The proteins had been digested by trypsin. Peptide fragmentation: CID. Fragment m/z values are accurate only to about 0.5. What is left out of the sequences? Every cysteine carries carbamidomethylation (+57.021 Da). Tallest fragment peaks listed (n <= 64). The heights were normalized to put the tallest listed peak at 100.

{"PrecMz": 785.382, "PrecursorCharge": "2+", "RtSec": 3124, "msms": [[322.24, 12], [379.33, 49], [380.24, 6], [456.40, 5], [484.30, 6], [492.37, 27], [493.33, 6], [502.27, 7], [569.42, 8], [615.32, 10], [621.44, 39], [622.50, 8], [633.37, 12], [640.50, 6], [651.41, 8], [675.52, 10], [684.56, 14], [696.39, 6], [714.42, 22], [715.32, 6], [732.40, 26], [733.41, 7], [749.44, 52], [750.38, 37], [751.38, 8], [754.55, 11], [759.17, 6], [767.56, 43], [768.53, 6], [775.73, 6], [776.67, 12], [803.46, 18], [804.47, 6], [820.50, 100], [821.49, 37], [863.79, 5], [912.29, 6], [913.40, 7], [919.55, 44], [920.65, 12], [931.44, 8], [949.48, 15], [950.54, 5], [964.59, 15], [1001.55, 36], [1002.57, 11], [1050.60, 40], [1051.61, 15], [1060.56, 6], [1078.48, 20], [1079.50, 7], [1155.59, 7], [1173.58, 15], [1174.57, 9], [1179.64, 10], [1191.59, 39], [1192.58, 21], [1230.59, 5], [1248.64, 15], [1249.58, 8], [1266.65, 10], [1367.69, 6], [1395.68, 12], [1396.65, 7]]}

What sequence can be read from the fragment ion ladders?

Converting the precursor at m/z 785.382 (2+) to neutral mass gives 1568.749 Da.

For the y series, read from the C-terminus and start from water plus a proton (19.018):
y2 322.24: +303.22 = a gap that may be F + R, or M(+15.99) + R (this step gives no order)
y3 379.33: +57.09 = G
y4 492.37: +113.04 = L/I
y5 621.44: +129.07 = E
y6 749.44: +128.00 = K/Q
y7 820.50: +71.06 = A
y8 919.55: +99.05 = V
y9 1050.60: +131.05 = M
y10 1179.64: +129.04 = E
y11 1266.65: +87.01 = S
Going from the last y ion to the whole peptide (MH+): 303.11 = a gap that may be F + R, or M(+15.99) + R (this step gives no order)

We read the b series from the N-terminus, starting from a proton (1.007):
b? 651.41: +650.40 = an unassigned stretch
b? 949.48: +298.07 = an unassigned stretch
b? 1078.48: +129.00 = E
b? 1191.59: +113.11 = L/I
b? 1248.64: +57.05 = G
b? 1395.68: +147.04 = F
MH+ minus water minus the last b ion: 156.07 = R

These steps get as far as [303.11 Da]SEMVA(K/Q)ELGFR, leaving the gaps open. L = Leu or Ile.

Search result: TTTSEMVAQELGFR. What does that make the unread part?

303.11: TTT, 303.143 by calculation
Its calculated mass is 1568.750 Da, and the precursor gives 1568.749.

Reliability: 99%
Matched peaks:
  322.24 y2
  379.33 y3
  380.24 y3 M+1
  492.37 y4
  493.33 y4 M+1
  502.27 b5-18
  621.44 y5
  622.50 y5 M+1
  633.37 b6-18
  651.41 b6
  675.52 y12-18^2+
  684.56 y12^2+
  732.40 b7-18 or y6-17
  749.44 y6
  776.67 prec-18^2+
  803.46 b8-18 or y7-17
  820.50 y7
  919.55 y8
  920.65 y8 M+1
  931.44 b9-18
  949.48 b9
  950.54 b9 M+1
  1050.60 y9
  1051.61 y9 M+1
  1060.56 b10-18
  1078.48 b10
  1079.50 b10 M+1
  1173.58 b11-18
  1179.64 y10
  1191.59 b11
  1192.58 b11 M+1
  1230.59 b12-18
  1248.64 b12
  1266.65 y11
  1395.68 b13
  1396.65 b13 M+1